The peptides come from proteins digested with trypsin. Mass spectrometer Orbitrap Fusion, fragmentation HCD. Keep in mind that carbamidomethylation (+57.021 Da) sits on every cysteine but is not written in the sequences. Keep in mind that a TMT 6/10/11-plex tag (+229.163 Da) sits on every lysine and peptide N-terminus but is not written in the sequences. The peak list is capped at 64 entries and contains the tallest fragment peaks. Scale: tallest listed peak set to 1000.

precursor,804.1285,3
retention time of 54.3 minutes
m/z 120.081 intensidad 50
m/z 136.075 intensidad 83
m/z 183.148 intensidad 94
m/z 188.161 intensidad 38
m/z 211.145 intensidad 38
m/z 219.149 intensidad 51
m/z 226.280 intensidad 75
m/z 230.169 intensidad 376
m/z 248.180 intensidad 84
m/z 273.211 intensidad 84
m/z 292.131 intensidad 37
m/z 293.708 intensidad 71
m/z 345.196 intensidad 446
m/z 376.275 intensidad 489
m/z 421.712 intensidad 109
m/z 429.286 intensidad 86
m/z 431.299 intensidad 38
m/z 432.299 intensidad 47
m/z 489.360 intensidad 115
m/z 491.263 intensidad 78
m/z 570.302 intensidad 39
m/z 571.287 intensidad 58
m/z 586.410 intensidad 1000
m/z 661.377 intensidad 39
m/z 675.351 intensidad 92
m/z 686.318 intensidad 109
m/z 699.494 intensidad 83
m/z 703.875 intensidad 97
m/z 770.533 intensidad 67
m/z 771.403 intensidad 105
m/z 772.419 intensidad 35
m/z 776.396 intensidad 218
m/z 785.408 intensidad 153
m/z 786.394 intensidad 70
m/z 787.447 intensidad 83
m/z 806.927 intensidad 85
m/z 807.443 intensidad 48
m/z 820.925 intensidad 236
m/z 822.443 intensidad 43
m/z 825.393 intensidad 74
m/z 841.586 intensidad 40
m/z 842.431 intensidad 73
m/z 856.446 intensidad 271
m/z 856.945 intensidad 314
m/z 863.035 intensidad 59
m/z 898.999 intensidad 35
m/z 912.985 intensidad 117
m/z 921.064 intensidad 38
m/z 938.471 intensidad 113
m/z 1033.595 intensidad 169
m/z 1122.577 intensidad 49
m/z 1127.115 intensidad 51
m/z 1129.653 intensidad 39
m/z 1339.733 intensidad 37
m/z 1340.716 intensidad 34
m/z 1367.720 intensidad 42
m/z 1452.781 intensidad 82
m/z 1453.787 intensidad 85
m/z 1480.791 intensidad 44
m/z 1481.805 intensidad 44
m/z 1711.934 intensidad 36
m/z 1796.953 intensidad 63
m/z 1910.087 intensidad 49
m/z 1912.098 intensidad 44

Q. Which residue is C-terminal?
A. That is lysine (K).

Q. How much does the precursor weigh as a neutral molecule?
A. Mass (neutral) 2409.364 Da, computed as (m/z − 1.00728) × 3.

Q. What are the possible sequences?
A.
1. DPEDRIPSPLGYAAIPIK (near certain, 99%)

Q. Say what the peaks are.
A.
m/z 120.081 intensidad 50 unassigned
m/z 136.075 intensidad 83 immonium Y
m/z 183.148 intensidad 94 internal IP-CO
m/z 188.161 intensidad 38 unassigned
m/z 211.145 intensidad 38 internal IP
m/z 219.149 intensidad 51 unassigned
m/z 226.280 intensidad 75 unassigned
m/z 230.169 intensidad 376 tag ion
m/z 248.180 intensidad 84 unassigned
m/z 273.211 intensidad 84 unassigned
m/z 292.131 intensidad 37 internal GYA
m/z 293.708 intensidad 71 y3 2+
m/z 345.196 intensidad 446 b1
m/z 376.275 intensidad 489 y1
m/z 421.712 intensidad 109 b5 2+
m/z 429.286 intensidad 86 unassigned
m/z 431.299 intensidad 38 unassigned
m/z 432.299 intensidad 47 unassigned
m/z 489.360 intensidad 115 y2
m/z 491.263 intensidad 78 unassigned
m/z 570.302 intensidad 39 b8 2+
m/z 571.287 intensidad 58 b3
m/z 586.410 intensidad 1000 y3
m/z 661.377 intensidad 39 unassigned
m/z 675.351 intensidad 92 unassigned
m/z 686.318 intensidad 109 b4
m/z 699.494 intensidad 83 y4
m/z 703.875 intensidad 97 b11 2+
m/z 770.533 intensidad 67 y5
m/z 771.403 intensidad 105 unassigned
m/z 772.419 intensidad 35 unassigned
m/z 776.396 intensidad 218 b12-H2O 2+
m/z 785.408 intensidad 153 b12 2+
m/z 786.394 intensidad 70 unassigned
m/z 787.447 intensidad 83 unassigned
m/z 806.927 intensidad 85 unassigned
m/z 807.443 intensidad 48 unassigned
m/z 820.925 intensidad 236 b13 2+
m/z 822.443 intensidad 43 unassigned
m/z 825.393 intensidad 74 b5-NH3
m/z 841.586 intensidad 40 unassigned
m/z 842.431 intensidad 73 unassigned
m/z 856.446 intensidad 271 b14 2+
m/z 856.945 intensidad 314 b14 2+ 13C
m/z 863.035 intensidad 59 y14 2+
m/z 898.999 intensidad 35 unassigned
m/z 912.985 intensidad 117 b15 2+
m/z 921.064 intensidad 38 unassigned
m/z 938.471 intensidad 113 b6-NH3
m/z 1033.595 intensidad 169 y17 2+
m/z 1122.577 intensidad 49 unassigned
m/z 1127.115 intensidad 51 unassigned
m/z 1129.653 intensidad 39 unassigned
m/z 1339.733 intensidad 37 unassigned
m/z 1340.716 intensidad 34 unassigned
m/z 1367.720 intensidad 42 unassigned
m/z 1452.781 intensidad 82 unassigned
m/z 1453.787 intensidad 85 unassigned
m/z 1480.791 intensidad 44 unassigned
m/z 1481.805 intensidad 44 unassigned
m/z 1711.934 intensidad 36 unassigned
m/z 1796.953 intensidad 63 unassigned
m/z 1910.087 intensidad 49 unassigned
m/z 1912.098 intensidad 44 unassigned

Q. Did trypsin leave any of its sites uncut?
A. The count is 1, after R5.